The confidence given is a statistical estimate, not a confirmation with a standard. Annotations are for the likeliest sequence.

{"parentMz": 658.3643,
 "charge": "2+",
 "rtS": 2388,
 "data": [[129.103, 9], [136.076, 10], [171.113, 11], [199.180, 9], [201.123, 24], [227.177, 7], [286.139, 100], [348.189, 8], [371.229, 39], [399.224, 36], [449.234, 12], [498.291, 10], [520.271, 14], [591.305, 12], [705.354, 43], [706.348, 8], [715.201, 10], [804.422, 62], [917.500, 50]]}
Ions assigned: 129.103 -> y1-H2O, 171.113 -> b2, 199.180 -> int(IL-CO), 227.177 -> int(IL), 286.139 -> b3, 348.189 -> y4, 371.229 -> a4, 399.224 -> b4, 449.234 -> y5, 520.271 -> y6, 591.305 -> y7, 705.354 -> y8, 804.422 -> y9, 917.500 -> y10
Possible identities: {"IGDILVNAATGSGK": "99%"}
Elemental formula: C56H98N16O20 | Precursor error: -0.2 ppm | Explained intensity: 87% | Cleavages seen: 9 of 13 | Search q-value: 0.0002 | Stretches of unproven order: I1-G2, G11-K14

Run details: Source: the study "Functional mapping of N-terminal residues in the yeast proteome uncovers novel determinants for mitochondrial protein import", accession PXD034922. Species: Saccharomyces cerevisiae. Recorded for this sample: strain: BY4741; material: cells; genotype: ARD1-protein A tagged; treatment: bait Ard1p (NatA); extract: IgG affinity purification of translating ribosomes (sel-TRAP). Proteins were digested with trypsin. Instrument: Q Exactive, HCD.